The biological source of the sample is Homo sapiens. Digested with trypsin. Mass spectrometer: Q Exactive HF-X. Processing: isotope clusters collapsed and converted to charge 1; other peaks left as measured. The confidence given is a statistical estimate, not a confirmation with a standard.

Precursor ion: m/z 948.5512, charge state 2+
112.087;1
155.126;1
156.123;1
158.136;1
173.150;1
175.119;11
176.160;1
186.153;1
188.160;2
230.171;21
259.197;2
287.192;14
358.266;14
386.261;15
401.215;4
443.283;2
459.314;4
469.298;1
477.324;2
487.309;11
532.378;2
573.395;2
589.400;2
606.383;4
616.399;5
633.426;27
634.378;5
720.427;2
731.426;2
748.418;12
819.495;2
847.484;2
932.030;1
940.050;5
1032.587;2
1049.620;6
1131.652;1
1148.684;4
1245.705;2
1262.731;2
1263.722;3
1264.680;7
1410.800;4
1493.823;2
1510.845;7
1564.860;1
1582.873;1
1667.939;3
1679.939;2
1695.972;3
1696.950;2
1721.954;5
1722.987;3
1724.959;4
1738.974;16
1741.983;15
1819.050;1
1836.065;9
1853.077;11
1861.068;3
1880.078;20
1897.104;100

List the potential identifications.
1) [TMT6plex]-GVTFNVTTVDTK[TMT6plex]R (very high, 99%)

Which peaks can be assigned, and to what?
y3 633.426, cleaved tag 230.171, b2 386.261, a2 358.266, b1 287.192, b5 748.418, y1 175.119, b3 487.309, y11 1510.845, y7 1049.620, b4 634.378, y3-NH3 616.399, y8 1148.684, a3 459.314, a4 606.383, b6 847.484, y7-NH3 1032.587, a6 819.495, y2 532.378, y4-NH3 731.426, a1 259.197, y11-NH3 1493.823, y9-NH3 1245.705, a5 720.427, y9 1262.731, y8-NH3 1131.652, imm R-NH3 112.087, b3-H2O 469.298

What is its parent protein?
Chloride intracellular channel protein 1 (CLIC1, O00299), residues 38 to 50.